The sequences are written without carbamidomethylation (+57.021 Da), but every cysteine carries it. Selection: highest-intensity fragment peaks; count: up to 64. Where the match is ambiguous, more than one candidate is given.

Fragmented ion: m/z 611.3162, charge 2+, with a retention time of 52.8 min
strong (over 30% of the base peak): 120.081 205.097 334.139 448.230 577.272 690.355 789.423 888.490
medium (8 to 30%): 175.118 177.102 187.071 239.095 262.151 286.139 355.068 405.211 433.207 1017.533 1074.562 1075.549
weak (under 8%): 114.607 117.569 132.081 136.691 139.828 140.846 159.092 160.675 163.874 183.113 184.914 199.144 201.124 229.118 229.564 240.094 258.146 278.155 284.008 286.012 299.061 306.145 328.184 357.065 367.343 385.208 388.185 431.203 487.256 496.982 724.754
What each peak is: y1 +R (175.118), y2 +S (262.151), y3 +W (448.230), y4 +E (577.272), y5 +L (690.355), y6 +V (789.423), y7 +V (888.490), y8 +E (1017.533), y9 +G (1074.562), b2 +FG (205.097), b3 +E (334.139), b4 +V (433.207), y3-17 (431.203), a2 (177.102), a3 (306.145), a4 (405.211), int(GE) (187.071), int(VV) (199.144), int(EV-28) (201.124), int(EV) (229.118), int(GEV) (286.139), int(EVV) (328.184), int(GEVV) (385.208), imm(F) (120.081), imm(W) (159.092)
Best candidate: FGEVVLEWSR
Probability correct: 0.99
Runners-up: none found
PTMs: none
Calculated monoisotopic mass: 1220.6190 Da
Matched intensity: 86%
Organism: Homo sapiens
Order taken from the database: none

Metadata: The origin of the sample is Homo sapiens. Frag. method: HCD.